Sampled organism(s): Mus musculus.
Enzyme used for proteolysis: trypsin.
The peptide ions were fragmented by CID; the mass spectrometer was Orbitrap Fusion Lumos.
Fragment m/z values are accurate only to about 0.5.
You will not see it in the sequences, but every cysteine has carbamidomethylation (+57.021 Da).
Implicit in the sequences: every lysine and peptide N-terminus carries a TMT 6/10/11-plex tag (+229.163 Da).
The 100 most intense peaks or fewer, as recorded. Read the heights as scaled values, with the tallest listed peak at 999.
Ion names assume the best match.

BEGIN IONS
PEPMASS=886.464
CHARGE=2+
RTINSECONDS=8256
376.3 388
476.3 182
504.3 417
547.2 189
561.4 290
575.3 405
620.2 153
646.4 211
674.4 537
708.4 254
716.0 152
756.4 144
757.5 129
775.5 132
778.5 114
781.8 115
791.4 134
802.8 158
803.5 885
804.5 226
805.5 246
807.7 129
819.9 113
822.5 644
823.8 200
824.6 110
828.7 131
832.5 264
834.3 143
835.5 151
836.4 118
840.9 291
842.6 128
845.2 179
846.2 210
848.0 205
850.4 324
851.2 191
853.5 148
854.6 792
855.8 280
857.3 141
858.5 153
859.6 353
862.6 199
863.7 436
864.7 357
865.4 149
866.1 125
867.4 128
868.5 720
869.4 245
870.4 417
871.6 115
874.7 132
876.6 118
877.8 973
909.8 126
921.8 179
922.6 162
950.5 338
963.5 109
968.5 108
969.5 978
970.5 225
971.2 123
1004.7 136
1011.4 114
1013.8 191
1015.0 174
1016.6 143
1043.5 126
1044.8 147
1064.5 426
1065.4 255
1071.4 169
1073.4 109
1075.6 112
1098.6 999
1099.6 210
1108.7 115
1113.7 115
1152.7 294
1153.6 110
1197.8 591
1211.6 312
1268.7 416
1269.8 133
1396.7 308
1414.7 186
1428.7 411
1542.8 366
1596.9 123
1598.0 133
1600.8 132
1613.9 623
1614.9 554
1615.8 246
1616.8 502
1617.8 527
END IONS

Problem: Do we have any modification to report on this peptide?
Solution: No, none to report.

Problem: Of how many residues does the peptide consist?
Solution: It has 11 residues.

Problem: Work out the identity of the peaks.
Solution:
376.3	y1
561.4	y3
708.4	y4
822.5	y5
969.5	y6
1098.6	y7
1197.8	y8
1268.7	y9
1428.7	y10
575.3	b3
674.4	b4
803.5	b5
950.5	b6
1064.5	b7
1211.6	b8
1396.7	b10
476.3	a2
646.4	a4
504.3	b2 or y2
877.8	precursor-H2O²⁺
804.5	b5 isotope
970.5	y6 isotope
1065.4	b7 isotope
1099.6	y7 isotope
1269.8	y9 isotope

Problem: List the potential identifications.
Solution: NCAVEFNFGQK (99%)

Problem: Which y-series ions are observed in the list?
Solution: y1, y3, y4, y5, y6, y7, y8, y9 and y10.

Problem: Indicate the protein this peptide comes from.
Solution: Heterogeneous nuclear ribonucleoprotein U (Hnrnpu, Q8VEK3), residues 428 to 438.

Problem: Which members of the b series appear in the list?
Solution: b3, b4, b5, b6, b7, b8 and b10.